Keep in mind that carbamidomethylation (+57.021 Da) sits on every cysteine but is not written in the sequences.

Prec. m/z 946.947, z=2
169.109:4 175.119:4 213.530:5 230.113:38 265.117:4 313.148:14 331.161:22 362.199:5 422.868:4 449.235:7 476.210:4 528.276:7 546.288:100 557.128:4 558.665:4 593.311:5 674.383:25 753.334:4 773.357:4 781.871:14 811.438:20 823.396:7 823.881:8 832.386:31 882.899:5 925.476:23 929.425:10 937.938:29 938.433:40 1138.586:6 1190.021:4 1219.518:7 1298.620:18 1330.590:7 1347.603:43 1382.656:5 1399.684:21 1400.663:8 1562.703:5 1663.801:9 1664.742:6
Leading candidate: TQTYTCNVNHKPSNTK
Est. probability: 99%
Not ruled out: -
Formula: C78H125N25O28S
Theoretical neutral mass: 1891.8847 Da
Bond coverage: 11 of 15
Species: Homo sapiens
Precursor neutral mass: 1891.879 Da
Stretches of unproven order: T1-Q2, N7-V8, N14-K16
Fragment annotation:
546.288  y5
1347.603  b11
938.433  prec-NH3 2+
230.113  b2
832.386  y14 2+
937.938  prec-H2O 2+
674.383  y6
925.476  y8
331.161  b3
1399.684  y12
811.438  y7
1298.620  y11
781.871  y13 2+
313.148  b3-H2O
1663.801  y14
823.881  y14-NH3 2+
823.396  y14-H2O 2+
1330.590  b11-NH3
1219.518  b10
528.276  y5-H2O
449.235  y4
1138.586  y10
1382.656  y12-NH3
362.199  y3
265.117  int(TY)
773.357  y13-NH3 2+
476.210  b4-H2O

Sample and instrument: Taxonomy: Homo sapiens. The sample: material: lung tissue; clinical group: lung adenocarcinoma tumor; method: nanoLC-MS/MS, Q Exactive Plus, data-dependent, label-free. Precursor fragmentation: HCD.